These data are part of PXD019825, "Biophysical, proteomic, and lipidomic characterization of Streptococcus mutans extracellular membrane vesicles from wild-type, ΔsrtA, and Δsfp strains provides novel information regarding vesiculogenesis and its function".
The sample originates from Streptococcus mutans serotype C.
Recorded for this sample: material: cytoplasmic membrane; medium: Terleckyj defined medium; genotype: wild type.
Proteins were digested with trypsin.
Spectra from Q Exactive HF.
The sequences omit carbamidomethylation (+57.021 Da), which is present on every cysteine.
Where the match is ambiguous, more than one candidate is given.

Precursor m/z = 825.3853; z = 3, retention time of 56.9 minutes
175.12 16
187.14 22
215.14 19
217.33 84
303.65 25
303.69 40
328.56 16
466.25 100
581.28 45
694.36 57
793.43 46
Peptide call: EGLM(ox)TTIHAYTGDQM(ox)VLDGPHR (tentative)
Observed mass: 2473.134 Da
Assignments: 175.12 y1; 187.14 internal TI-CO; 215.14 internal TI; 466.25 y4; 581.28 y5; 694.36 y6; 793.43 y7